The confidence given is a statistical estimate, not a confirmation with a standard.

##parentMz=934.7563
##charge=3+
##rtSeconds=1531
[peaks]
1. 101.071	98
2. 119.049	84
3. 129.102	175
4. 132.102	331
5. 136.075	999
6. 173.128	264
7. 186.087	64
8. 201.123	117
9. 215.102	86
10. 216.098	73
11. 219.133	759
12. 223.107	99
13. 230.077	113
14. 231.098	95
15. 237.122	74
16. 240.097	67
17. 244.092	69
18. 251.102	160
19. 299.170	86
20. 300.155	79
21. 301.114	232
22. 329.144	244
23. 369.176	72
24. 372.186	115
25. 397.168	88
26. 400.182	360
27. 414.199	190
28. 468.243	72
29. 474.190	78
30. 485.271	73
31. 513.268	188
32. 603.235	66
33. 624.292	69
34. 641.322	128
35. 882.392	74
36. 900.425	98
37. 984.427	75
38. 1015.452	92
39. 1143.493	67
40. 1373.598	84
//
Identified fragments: Q immonium (101.07) | y(1) (132.10) | Y immonium (136.08) | int NA (186.09) | y(2)-H2O (201.12) | b(2) (215.10) | int QS (216.10) | y(2) (219.13) | int YS-CO (223.11) | int DN (230.08) | int TE (231.10) | int QD (244.09) | int YS (251.10) | int NAL (299.17) | int DNA (301.11) | b(3) (329.14) | a(4) (372.19) | b(4) (400.18) | int DNAL (414.20) | a(5) (485.27) | b(5) (513.27) | b(6)-NH3 (624.29) | b(6) (641.32) | b(9)-NH3 (882.39) | y(8) (900.43) | y(9) (1015.45) | y(12) (1373.60)
Leading candidate: VDNALQSGNSQESVTEQDSKDSTYSL
Confidence: 90%
Mass error: -0.2 ppm
Matched intensity: 80%
Bonds covered: 10 of 25
Observed mass: 2801.247 Da
Order not fixed by the main ion series: V1-D2, S7-V14, T15-Q17, S19-Y24

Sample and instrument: Sample from Homo sapiens. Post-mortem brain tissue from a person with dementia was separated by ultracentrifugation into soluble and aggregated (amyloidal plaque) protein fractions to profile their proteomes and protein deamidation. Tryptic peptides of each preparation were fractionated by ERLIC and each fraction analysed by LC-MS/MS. Sample details: run type: fraction series; material: post-mortem brain tissue; clinical group: dementia; fraction: ERLIC fraction 17. Acquired with HCD fragmentation.